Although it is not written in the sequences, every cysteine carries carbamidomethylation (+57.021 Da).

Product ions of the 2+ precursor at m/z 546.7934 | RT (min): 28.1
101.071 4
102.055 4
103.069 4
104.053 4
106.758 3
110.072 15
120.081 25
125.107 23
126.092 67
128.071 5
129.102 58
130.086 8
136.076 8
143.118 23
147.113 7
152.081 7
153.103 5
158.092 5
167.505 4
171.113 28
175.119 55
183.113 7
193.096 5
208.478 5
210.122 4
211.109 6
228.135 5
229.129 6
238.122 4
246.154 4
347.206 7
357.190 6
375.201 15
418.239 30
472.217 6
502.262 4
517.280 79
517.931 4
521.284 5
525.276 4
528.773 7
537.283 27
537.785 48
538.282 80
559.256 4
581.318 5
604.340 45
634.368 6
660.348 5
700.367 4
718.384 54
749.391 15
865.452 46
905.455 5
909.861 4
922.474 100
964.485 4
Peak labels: {"y1 +R": 175.119, "y2 +A": 246.154, "y3 +T": 347.206, "y4 +A": 418.239, "y6 +SV": 604.340, "y7 +N": 718.384, "y8 +F": 865.452, "y9 +G": 922.474, "b1 +[+42.0106]-K": 171.113, "b2 +G": 228.135, "b3 +F": 375.201, "y1-NH3": 158.092, "y2-NH3": 229.129, "y7-H2O": 700.367, "y9-NH3": 905.455, "b2-H2O": 210.122, "b2-NH3": 211.109, "b3-H2O": 357.190, "b4-NH3": 472.217, "b5-NH3": 559.256, "a1": 143.118, "precursor-H2O++": 537.785, "precursor-NH3++": 538.282, "F immonium": 120.081}
Assignment: [+42.0106]-KGFNSVATAR (prob. 90%)
PTMs: acetylation on the N-terminus | Formula: C47H77N15O15 | Precursor error: -0.1 ppm | Share of listed intensity explained: 59% | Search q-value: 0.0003 | Protein match: Epoxide hydrolase 1 (EPHX1, P07099) | Organism: Homo sapiens

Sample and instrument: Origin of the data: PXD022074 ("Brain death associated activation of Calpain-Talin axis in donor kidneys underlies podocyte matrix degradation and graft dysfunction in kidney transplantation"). The sample was taken from Homo sapiens. Sample details: run type: fraction series; material: kidney cortex biopsy, pooled; fraction: gel slice 14. Protease used: trypsin. Source instrument: Q Exactive HF.